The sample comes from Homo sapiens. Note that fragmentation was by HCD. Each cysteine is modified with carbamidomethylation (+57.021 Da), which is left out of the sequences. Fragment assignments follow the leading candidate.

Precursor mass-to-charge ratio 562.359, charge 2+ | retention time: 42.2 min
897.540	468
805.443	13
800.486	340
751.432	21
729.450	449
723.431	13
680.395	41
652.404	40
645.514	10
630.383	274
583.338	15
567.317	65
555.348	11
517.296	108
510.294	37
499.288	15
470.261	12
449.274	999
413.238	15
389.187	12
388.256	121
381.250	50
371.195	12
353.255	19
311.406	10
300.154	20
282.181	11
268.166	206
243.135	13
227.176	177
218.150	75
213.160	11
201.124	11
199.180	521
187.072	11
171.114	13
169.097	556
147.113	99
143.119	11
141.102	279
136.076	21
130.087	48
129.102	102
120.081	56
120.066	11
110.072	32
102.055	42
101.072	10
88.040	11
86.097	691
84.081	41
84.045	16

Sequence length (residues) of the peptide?
Number of residues: 11.

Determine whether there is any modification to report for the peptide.
Negative.

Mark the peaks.
147.113 → y1
218.150 → y2
388.256 → y4
517.296 → y5
630.383 → y6
729.450 → y7
800.486 → y8
897.540 → y9
449.274 → y9++
227.176 → b2
129.102 → y1-H2O
130.087 → y1-NH3
201.124 → y2-NH3
499.288 → y5-H2O
199.180 → a2
141.102 → int PA-CO
143.119 → int AV-CO
169.097 → int PA
171.114 → int AV
187.072 → int EG
213.160 → int VL
243.135 → int LE
268.166 → int PAV
282.181 → int LPA
300.154 → int LEG
371.195 → int EGLA
381.250 → int LPAV
413.238 → int AVLE
510.294 → int PAVLE
567.317 → int PAVLEG
84.045 → imm. E-H2O
84.081 → imm. K-NH3
86.097 → imm. L/I
102.055 → imm. E

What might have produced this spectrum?
LLPAVLEGLAK 0.99

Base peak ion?
m/z 449.274 represents y9++, namely the last 9 residues (PAVLEGLAK), charge 2+.

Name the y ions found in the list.
y1, y2, y4, y5, y6, y7, y8 and y9.

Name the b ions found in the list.
b2.